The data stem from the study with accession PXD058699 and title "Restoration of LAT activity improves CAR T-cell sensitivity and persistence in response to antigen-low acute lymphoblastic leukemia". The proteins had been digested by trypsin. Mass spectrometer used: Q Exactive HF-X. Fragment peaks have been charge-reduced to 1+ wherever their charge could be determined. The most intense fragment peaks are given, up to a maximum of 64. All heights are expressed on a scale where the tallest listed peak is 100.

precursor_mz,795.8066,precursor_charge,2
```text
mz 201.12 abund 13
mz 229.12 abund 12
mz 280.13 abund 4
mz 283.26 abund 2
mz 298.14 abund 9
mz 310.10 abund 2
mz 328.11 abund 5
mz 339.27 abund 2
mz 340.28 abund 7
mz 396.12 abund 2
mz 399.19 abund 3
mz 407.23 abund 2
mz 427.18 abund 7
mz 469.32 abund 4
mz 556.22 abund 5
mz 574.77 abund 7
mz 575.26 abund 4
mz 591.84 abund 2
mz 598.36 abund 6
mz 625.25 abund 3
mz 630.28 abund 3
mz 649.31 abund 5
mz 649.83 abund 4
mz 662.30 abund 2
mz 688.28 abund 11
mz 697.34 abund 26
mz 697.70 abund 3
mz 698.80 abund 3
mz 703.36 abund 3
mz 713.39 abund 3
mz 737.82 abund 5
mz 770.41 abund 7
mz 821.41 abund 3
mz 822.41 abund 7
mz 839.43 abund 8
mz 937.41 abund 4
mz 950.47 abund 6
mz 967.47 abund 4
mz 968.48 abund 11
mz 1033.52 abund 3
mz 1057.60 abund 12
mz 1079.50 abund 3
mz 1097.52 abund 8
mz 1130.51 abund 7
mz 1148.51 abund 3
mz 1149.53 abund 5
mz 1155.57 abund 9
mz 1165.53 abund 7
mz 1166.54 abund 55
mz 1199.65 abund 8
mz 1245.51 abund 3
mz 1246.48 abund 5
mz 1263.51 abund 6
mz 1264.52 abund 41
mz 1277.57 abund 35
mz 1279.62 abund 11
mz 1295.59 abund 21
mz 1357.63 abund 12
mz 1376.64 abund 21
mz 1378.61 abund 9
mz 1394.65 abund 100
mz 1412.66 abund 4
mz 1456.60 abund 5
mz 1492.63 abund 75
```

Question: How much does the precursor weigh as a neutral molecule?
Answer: 1589.599 Da, found by subtracting 1.00728 from the m/z and multiplying the difference by 2.

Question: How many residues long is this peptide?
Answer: 13 residues in total.

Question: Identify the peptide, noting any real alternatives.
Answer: VES[+79.9663]EES[+79.9663]GDEEGK[+4.0251]K[+4.0251] (prob. 99%)

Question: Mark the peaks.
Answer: 283.26 = y2, 340.28 = y3, 469.32 = y4, 598.36 = y5, 713.39 = y6, 770.41 = y7, 937.41 = y8, 229.12 = b2, 396.12 = b3, 839.43 = y8-H3PO4, 968.48 = y9-H3PO4, 1097.52 = y10-H3PO4, 1264.52 = y11-H3PO4, 298.14 = b3-H3PO4, 427.18 = b4-H3PO4, 556.22 = b5-H3PO4, 201.12 = a2